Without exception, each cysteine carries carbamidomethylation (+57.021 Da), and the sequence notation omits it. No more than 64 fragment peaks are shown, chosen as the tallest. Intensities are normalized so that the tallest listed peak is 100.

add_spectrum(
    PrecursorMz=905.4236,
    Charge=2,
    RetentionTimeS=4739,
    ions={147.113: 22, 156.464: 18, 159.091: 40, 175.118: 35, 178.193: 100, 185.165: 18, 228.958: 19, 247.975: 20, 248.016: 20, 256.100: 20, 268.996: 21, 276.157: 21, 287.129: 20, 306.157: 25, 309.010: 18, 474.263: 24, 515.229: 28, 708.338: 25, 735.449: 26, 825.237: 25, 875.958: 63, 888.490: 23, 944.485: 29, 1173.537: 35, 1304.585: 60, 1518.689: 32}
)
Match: KYDVMNDMMSLGIHR (confidence 90%)
Elemental formula: C76H124N22O23S3 | Share of listed intensity explained: 24% | Bond coverage: 5 of 14 | Species: Homo sapiens | Measured neutral mass: 1808.833 Da
Peak labels: 175.118 y_1, 944.485 y_8, 1173.537 y_10, 1304.585 y_11, 1518.689 y_13

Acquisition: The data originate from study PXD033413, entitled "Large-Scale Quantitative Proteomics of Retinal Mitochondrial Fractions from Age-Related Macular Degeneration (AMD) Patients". The biological material was derived from Homo sapiens. Recorded for this sample: material: retinal pigment epithelium, organelle-enriched fraction; clinical group: no AMD (Minnesota Grading System stage 1). Digested with trypsin. The instrument was Orbitrap Fusion Lumos.